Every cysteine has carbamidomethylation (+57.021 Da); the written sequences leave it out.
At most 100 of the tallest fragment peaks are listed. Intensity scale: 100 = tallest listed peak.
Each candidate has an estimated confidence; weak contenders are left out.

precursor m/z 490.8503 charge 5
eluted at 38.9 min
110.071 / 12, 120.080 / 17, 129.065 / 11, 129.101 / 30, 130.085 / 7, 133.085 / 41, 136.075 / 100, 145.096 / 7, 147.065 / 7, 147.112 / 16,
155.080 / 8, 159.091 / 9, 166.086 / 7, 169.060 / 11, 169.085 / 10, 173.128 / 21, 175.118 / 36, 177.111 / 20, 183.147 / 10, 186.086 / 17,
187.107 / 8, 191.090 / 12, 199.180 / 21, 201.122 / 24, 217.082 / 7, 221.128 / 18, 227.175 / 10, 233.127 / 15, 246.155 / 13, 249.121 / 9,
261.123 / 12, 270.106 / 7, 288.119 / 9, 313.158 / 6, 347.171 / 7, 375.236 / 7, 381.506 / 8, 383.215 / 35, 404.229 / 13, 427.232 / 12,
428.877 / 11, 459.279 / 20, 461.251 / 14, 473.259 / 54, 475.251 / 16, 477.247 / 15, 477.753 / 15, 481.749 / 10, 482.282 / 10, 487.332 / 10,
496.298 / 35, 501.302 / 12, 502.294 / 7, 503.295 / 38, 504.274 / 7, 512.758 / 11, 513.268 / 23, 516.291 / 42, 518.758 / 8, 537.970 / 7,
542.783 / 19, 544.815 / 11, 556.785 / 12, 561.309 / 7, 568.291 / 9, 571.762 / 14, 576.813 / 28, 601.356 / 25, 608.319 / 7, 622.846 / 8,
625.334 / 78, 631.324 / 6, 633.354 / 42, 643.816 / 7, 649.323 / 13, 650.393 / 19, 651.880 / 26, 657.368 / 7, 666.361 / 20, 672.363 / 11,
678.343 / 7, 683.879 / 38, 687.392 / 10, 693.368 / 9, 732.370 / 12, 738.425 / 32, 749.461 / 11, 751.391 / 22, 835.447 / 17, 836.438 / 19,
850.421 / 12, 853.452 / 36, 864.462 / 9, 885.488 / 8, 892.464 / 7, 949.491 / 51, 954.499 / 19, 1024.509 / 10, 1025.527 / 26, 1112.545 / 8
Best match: VM[+15.9949]IHQPLGGYQGQATDIEIHAR (99%)
Modified residues: oxidation on M2 | Calculated mass: 2449.2172 Da | Error: -0.9 ppm | Cleavages seen: 15 of 21 | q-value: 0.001 | Neutral mass: 2449.215 Da
Identified fragments: [(110.071, "H immonium"), (136.075, "Y immonium"), (175.118, "y1"), (246.155, "y2"), (270.106, "int. ATD-18"), (288.119, "int. ATD"), (313.158, "b5(2+)"), (383.215, "y3"), (427.232, "y7(2+)"), (475.251, "b9(2+)"), (477.753, "y8(2+)"), (496.298, "y4"), (504.274, "y9-18(2+)"), (513.268, "y9(2+)"), (556.785, "b10(2+)"), (561.309, "b5-64"), (568.291, "y10-18(2+)"), (608.319, "y5-17"), (625.334, "y5"), (649.323, "b12(2+)"), (738.425, "y6"), (835.447, "b7"), (836.438, "y7-17"), (853.452, "y7"), (885.488, "b9-64"), (892.464, "b8"), (949.491, "b9"), (954.499, "y8"), (1025.527, "y9"), (1112.545, "b10")]

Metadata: The protease here was trypsin. The measurements used LTQ Orbitrap Elite as the mass spectrometer and HCD for fragmentation.